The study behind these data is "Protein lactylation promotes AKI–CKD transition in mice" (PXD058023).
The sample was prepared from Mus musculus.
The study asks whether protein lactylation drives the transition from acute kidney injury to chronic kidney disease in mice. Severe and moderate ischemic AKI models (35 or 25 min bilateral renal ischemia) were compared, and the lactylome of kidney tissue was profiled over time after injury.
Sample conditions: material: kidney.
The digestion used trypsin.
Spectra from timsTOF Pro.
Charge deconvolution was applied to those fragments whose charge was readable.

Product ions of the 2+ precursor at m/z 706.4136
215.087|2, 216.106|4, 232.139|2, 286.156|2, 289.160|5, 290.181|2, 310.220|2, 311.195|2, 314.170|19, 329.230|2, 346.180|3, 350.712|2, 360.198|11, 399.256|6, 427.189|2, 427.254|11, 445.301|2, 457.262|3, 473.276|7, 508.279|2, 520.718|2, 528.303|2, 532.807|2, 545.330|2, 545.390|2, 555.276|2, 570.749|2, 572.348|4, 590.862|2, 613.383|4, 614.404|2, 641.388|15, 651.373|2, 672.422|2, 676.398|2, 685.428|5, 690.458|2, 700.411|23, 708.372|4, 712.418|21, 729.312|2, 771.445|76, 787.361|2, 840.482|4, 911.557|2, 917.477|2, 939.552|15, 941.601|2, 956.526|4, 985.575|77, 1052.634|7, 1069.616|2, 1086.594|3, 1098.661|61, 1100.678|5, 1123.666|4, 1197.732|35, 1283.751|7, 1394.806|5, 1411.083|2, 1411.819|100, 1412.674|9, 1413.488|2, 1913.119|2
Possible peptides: {"DVVIK[hydroxyisobutyryl]AQVLAGGR": 0.90}
Calculated monoisotopic mass: 1410.8195 Da
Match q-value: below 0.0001
Protein: Succinate--CoA ligase [ADP-forming] subunit beta, mitochondrial (Sucla2, Q9Z2I9)
Position in protein: 94-106
Annotation: 1411.819 (precursor); 985.575 (y9); 771.445 (y8); 1098.661 (y10); 1197.732 (y11); 700.411 (y7); 712.418 (b6); 314.170 (b3); 939.552 (b8); 641.388 (b5); 360.198 (y4); 427.254 (b4); 473.276 (y5); 1052.634 (b9); 399.256 (a4); 289.160 (y3); 572.348 (y6); 840.482 (b7); 1123.666 (b10); 232.139 (y2); 350.712 (y7^2+); 911.557 (a8)